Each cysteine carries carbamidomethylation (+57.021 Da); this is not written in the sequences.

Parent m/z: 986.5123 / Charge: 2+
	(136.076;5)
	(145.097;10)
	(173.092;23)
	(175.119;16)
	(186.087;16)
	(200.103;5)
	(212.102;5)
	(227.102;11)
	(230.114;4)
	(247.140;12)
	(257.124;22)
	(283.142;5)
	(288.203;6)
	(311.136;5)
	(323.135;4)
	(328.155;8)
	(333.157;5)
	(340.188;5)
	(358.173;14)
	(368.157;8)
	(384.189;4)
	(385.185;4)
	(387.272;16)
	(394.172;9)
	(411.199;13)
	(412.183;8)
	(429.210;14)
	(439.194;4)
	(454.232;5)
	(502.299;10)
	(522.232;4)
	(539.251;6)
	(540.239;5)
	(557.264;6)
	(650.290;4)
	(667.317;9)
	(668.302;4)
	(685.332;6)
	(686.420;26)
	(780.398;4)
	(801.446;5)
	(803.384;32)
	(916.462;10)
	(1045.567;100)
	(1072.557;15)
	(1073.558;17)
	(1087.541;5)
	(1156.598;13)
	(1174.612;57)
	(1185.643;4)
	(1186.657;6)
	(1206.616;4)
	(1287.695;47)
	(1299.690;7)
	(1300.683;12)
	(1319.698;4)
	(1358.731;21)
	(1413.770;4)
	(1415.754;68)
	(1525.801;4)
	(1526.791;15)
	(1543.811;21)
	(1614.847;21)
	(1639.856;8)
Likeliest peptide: TAGQAQGAIEPFDAIDVIR (99%)
Modifications: none | Matched intensity: 74% | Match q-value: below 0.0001
Interpreted peaks:
	(136.076;5) "?"
	(145.097;10) "a2"
	(173.092;23) "b2"
	(175.119;16) "y1"
	(186.087;16) "internal-GQ"
	(200.103;5) "internal-QA"
	(212.102;5) "b3-H2O"
	(227.102;11) "internal-EP"
	(230.114;4) "b3"
	(247.140;12) "?"
	(257.124;22) "internal-AGQ"
	(283.142;5) "?"
	(288.203;6) "y2"
	(311.136;5) "?"
	(323.135;4) "?"
	(328.155;8) "?"
	(333.157;5) "?"
	(340.188;5) "internal-IEP"
	(358.173;14) "b4"
	(368.157;8) "?"
	(384.189;4) "?"
	(385.185;4) "internal-GQAQ"
	(387.272;16) "y3"
	(394.172;9) "?"
	(411.199;13) "b5-H2O"
	(412.183;8) "b5-NH3"
	(429.210;14) "b5"
	(439.194;4) "?"
	(454.232;5) "?"
	(502.299;10) "y4"
	(522.232;4) "?"
	(539.251;6) "?"
	(540.239;5) "b6-NH3"
	(557.264;6) "b6"
	(650.290;4) "?"
	(667.317;9) "b8-H2O"
	(668.302;4) "b8-NH3"
	(685.332;6) "b8"
	(686.420;26) "y6"
	(780.398;4) "b9-H2O"
	(801.446;5) "y7"
	(803.384;32) "?"
	(916.462;10) "?"
	(1045.567;100) "y9"
	(1072.557;15) "?"
	(1073.558;17) "?"
	(1087.541;5) "?"
	(1156.598;13) "y10-H2O"
	(1174.612;57) "y10"
	(1185.643;4) "?"
	(1186.657;6) "?"
	(1206.616;4) "?"
	(1287.695;47) "y11"
	(1299.690;7) "?"
	(1300.683;12) "?"
	(1319.698;4) "?"
	(1358.731;21) "y12"
	(1413.770;4) "?"
	(1415.754;68) "y13"
	(1525.801;4) "y14-H2O"
	(1526.791;15) "y14-NH3"
	(1543.811;21) "y14"
	(1614.847;21) "y15"
	(1639.856;8) "?"

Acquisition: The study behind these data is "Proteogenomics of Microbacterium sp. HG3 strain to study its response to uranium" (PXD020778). Species sampled: Microbacterium sp. Sample details: strain: HG3. Digest: trypsin. Mass spectrometer used: Q Exactive HF.